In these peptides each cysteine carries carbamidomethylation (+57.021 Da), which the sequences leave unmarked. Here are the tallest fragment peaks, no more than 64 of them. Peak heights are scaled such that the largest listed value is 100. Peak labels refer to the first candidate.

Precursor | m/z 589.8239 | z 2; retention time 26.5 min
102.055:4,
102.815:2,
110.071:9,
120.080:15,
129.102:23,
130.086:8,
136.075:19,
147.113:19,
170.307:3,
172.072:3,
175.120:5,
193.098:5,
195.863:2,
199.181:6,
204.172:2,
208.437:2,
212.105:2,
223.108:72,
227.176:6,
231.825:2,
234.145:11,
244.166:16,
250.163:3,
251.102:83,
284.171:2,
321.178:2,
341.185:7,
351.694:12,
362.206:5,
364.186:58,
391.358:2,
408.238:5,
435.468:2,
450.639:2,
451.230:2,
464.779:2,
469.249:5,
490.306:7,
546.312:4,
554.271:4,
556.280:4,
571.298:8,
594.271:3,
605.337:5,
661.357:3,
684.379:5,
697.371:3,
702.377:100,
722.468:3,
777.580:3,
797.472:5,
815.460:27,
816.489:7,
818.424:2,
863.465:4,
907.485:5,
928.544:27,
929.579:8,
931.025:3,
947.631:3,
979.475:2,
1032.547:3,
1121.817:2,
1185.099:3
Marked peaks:
147.113,y1 +K
234.145,y2 +S
362.206,y3 +Q
490.306,y4 +K
605.337,y5 +D
702.377,y6 +P
351.694,y6^2
815.460,y7 +L
408.238,y7^2
928.544,y8 +L
464.779,y8^2
546.312,y9^2 +Y
251.102,b2 +SY
364.186,b3 +L
1032.547,b9
129.102,y1-H2O
130.086,y1-NH3
684.379,y6-H2O
223.108,a2
199.181,internal LL-CO
227.176,internal LL
341.185,internal PDK
136.075,Imm-Y
Candidates, best first:
- SYLLPDKQSK, 0.99
Modified residues: none
Precursor mass error: -0.9 ppm
Share of listed intensity explained: 75%
Bonds covered: 9 of 9
Protein: Synaptotagmin-like protein 1 (SYTL1, Q8IYJ3)
Position in protein: 307-316
Precursor neutral mass: 1177.633 Da
Order not shown by the fragments: none

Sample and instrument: Origin (species): Homo sapiens. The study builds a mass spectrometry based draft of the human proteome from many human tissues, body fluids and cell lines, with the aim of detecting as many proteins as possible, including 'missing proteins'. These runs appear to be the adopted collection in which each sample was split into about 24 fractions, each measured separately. Digestion of the proteins employed trypsin. Peptide fragmentation: HCD.